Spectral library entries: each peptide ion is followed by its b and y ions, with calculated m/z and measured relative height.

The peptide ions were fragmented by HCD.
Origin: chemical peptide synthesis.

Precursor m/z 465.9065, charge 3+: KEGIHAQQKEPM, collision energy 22
BEGIN PEAKS
> 150.058(6) y1+
> 247.111(100) y2+
> 258.145(2) b2+
> 283.158(17) b5++
> 318.677(11) b6++
> 376.154(3) y3+
> 380.687(4) y6++
> 382.706(12) b7++
> 428.250(2) b4+
> 446.735(6) b8++
> 484.735(4) y8++
> 504.249(4) y4+
> 510.783(14) b9++
> 541.277(1) y9++
> 565.309(11) b5+
> 569.787(16) y10++
> 575.304(68) b10++
> 623.831(3) b11++
> 632.307(6) y5+
> 634.309(45) y11++
> 636.346(2) b6+
> 760.366(3) y6+
> 764.405(1) b7+
> 831.403(2) y7+
> 892.464(3) b8+
END PEAKS

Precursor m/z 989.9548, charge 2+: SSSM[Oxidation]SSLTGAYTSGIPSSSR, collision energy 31
BEGIN PEAKS
> 175.071(1) b2+
> 175.119(4) y1+
> 262.103(1) b3+
> 262.151(2) y2+
> 349.183(3) y3+
> 409.139(5) b4+
> 436.215(3) y4+
> 496.171(3) b5+
> 533.268(100) y5+
> 583.203(2) b6+
> 646.352(4) y6+
> 696.287(2) b7+
> 703.373(10) y7+
> 790.405(15) y8+
> 797.335(2) b8+
> 854.356(1) b9+
> 891.453(22) y9+
> 925.393(4) b10+
> 1054.516(27) y10+
> 1088.456(2) b11+
> 1125.553(10) y11+
> 1182.575(40) y12+
> 1189.504(1) b12+
> 1283.623(42) y13+
> 1333.558(1) b14+
> 1396.707(12) y14+
> 1446.642(2) b15+
> 1483.739(9) y15+
> 1570.771(9) y16+
END PEAKS

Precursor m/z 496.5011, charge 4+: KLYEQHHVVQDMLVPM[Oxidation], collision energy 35
BEGIN PEAKS
> 166.053(50) y1+
> 242.186(6) b2+
> 263.106(100) y2+
> 362.174(2) y3+
> 421.560(2) b10+++
> 441.218(2) y11+++
> 459.902(4) b11+++
> 468.738(16) b7++
> 518.272(17) b8++
> 567.806(13) b9++
> 606.299(2) y5+
> 631.836(7) b10++
> 689.349(61) b11++
> 754.869(13) b12++
> 799.410(7) b6+
> 811.411(4) b13++
> 936.469(3) b7+
> 1035.537(3) b8+
> 1134.605(3) b9+
END PEAKS

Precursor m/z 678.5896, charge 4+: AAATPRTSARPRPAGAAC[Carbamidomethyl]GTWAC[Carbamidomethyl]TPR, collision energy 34
BEGIN PEAKS
> 143.081(13) b2+
> 175.119(22) y1+
> 272.172(14) y2+
> 373.219(12) y3+
> 395.687(13) y6++
> 492.273(17) b10++
> 533.250(42) y4+
> 588.641(27) b18+++
> 604.287(100) y5+
> 607.648(22) b19+++
> 641.331(55) b20+++
> 703.357(31) b21+++
> 727.036(32) b22+++
> 780.380(14) b23+++
> 790.366(61) y6+
> 833.413(18) y23+++
> 891.414(14) y7+
> 910.968(24) b19++
> 948.436(37) y8+
> 1108.466(13) y9+
END PEAKS